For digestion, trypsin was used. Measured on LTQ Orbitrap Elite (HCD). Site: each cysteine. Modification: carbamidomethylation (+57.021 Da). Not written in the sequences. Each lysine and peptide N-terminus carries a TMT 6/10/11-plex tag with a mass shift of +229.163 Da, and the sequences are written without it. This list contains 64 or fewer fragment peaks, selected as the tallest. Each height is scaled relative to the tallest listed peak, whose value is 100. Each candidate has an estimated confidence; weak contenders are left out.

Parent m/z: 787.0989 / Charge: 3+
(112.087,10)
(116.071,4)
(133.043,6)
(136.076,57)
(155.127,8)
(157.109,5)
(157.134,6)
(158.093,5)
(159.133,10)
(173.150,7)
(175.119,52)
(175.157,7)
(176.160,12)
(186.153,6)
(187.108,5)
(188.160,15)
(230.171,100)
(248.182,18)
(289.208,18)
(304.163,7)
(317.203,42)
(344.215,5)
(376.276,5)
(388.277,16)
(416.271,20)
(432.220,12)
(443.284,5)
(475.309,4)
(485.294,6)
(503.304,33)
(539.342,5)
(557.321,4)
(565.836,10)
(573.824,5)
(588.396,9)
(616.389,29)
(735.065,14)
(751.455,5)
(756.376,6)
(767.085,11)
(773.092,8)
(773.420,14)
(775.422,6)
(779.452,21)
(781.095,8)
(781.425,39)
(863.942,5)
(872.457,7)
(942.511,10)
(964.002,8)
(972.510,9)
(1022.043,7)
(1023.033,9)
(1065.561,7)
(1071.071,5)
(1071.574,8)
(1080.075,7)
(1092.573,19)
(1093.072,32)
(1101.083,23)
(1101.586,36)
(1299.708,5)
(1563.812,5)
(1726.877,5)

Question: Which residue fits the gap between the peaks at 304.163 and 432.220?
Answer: Gap: 128.057 | Match: glutamine (Q) | Residue mass: 128.059

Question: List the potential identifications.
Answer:
#1 SVSLYYTGEKGQRQER	99%

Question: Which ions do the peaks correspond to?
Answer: 112.087 -> imm(R-17); 136.076 -> imm(Y); 157.109 -> y1-18; 158.093 -> y1-17; 175.119 -> y1; 187.108 -> VS internal; 230.171 -> intact tag; 289.208 -> a1; 304.163 -> y2; 317.203 -> b1; 388.277 -> a2; 416.271 -> b2; 432.220 -> y3; 475.309 -> a3; 485.294 -> b3-18; 503.304 -> b3; 557.321 -> y7-17^2; 565.836 -> y7^2; 588.396 -> a4; 616.389 -> b4; 751.455 -> a5; 756.376 -> y6-17; 779.452 -> b5; 781.095 -> p-18^3; 781.425 -> p-17^3; 863.942 -> y12-17^2; 872.457 -> y12^2; 942.511 -> b6; 964.002 -> y14-17^2; 972.510 -> y14^2; 1022.043 -> y15^2; 1299.708 -> y9-17; 1563.812 -> y11-17; 1726.877 -> y12-17

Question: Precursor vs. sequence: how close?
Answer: m/z (calc) = 787.0972; error = +2.2 ppm.

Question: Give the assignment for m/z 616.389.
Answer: m/z 616.389 is b4: the first 4 residues (SVSL), charge 1+.

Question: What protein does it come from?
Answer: Nucleolin (Ncl, P09405), residues 460 to 475.

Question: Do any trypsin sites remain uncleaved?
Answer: 2, on the C-terminal side of K10 and R13.